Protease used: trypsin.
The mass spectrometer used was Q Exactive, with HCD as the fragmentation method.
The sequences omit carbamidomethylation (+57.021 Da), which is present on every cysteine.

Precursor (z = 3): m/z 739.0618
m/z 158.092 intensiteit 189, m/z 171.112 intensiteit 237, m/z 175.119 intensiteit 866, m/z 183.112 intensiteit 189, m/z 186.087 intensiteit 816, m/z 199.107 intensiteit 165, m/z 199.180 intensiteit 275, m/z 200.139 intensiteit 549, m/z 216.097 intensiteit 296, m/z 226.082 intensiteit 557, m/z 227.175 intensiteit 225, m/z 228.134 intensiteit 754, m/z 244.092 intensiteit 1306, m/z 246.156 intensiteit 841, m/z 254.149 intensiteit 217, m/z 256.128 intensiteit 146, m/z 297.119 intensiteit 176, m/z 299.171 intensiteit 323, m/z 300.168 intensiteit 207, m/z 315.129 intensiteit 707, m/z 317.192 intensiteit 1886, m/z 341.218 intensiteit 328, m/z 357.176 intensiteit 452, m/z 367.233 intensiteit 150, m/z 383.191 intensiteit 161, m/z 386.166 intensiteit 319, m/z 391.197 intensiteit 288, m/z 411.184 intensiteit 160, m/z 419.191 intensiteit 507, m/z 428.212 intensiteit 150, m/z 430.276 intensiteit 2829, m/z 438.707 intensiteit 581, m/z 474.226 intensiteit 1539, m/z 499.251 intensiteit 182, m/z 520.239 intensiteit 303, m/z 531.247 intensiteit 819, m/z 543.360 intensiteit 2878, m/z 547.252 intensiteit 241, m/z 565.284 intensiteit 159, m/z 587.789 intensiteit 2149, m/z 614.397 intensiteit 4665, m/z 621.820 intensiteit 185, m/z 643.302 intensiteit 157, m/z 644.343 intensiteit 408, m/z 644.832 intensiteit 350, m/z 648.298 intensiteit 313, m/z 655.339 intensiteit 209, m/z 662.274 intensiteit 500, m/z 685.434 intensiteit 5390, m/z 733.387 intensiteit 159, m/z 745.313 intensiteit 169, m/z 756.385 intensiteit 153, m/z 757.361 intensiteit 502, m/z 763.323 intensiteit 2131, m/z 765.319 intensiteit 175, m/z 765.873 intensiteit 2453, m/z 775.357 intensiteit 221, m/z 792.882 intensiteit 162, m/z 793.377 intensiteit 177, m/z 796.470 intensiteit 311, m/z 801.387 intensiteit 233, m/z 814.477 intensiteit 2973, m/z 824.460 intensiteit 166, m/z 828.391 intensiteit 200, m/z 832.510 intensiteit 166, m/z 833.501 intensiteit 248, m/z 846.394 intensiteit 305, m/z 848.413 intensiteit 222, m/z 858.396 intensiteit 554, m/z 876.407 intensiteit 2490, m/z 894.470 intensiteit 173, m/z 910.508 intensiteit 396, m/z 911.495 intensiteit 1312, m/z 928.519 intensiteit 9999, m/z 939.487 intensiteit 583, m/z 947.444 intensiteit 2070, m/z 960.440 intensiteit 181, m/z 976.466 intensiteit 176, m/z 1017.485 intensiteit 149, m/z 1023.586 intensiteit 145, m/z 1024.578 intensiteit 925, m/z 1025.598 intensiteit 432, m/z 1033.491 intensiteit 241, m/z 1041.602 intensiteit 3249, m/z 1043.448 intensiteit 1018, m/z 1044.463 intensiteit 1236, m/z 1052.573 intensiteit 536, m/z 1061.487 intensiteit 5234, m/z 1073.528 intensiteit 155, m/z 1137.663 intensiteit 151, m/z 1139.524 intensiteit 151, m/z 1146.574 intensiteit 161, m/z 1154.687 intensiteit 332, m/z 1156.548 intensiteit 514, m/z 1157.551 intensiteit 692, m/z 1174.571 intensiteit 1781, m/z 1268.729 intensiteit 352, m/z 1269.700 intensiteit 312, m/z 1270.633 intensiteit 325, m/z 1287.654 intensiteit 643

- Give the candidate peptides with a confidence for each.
  TPGYTGADLANLLNEAAILAAR
Probability: 0.95

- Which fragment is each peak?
  158.092 y1-NH3, 171.112 a2, 175.119 y1, 186.087 internal AN, 199.107 b2, 199.180 internal LL-CO, 216.097 internal NE-CO, 226.082 internal NE-H2O, 227.175 internal LL, 228.134 a3, 244.092 internal NE, 246.156 y2, 256.128 b3, 297.119 internal NEA-H2O, 299.171 internal LAN, 300.168 y3-NH3, 315.129 internal NEA, 317.192 y3, 341.218 internal NLL, 357.176 internal LNE, 386.166 internal NEAA, 391.197 a4, 419.191 b4, 428.212 internal LNEA, 430.276 y4, 520.239 b5, 543.360 y5, 547.252 internal PGYTGA, 614.397 y6, 648.298 b7, 685.434 y7, 733.387 p-NH3(3+), 745.313 b8-H2O, 763.323 b8, 796.470 y8-H2O, 814.477 y8, 848.413 a9, 858.396 b9-H2O, 876.407 b9, 910.508 y9-H2O, 911.495 y9-NH3, 928.519 y9, 947.444 b10, 1023.586 y10-H2O, 1024.578 y10-NH3, 1033.491 a11, 1041.602 y10, 1044.463 b11-NH3, 1061.487 b11, 1137.663 y11-NH3, 1146.574 a12, 1154.687 y11, 1157.551 b12-NH3, 1174.571 b12, 1268.729 y12, 1270.633 b13-NH3, 1287.654 b13